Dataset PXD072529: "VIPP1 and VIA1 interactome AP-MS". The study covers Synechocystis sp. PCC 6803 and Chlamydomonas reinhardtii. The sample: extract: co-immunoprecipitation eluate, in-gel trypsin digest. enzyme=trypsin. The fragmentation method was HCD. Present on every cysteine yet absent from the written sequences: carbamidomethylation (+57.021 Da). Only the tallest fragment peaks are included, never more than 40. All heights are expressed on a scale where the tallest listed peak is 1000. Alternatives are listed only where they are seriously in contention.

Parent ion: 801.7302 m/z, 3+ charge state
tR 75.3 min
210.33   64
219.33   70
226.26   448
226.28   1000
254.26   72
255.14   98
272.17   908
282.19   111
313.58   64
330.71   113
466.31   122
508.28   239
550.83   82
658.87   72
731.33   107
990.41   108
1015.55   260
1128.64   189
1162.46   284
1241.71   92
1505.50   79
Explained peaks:
- 272.17: y2
- 731.33: y7
- 990.41: y10
- 1162.46: y12
- 466.31: b4
- 282.19: b5^2
- 330.71: b6^2
- 1015.55: b9
- 508.28: b9^2
- 1128.64: b10
- 255.14: y2-17
Call: VRPLPPPEELLGDGSDGTADDPR [0.90]
Modifications: none
Share of listed intensity explained: 55%
Bonds covered: 9 of 22
Protein match: SAP domain-containing protein (CHLRE_15g635650v5, A0A0M5MUP5)
Residues the ladder does not order: V1-L4, P7-E9, G12-D13, G14-D16, G17-D21, P22-R23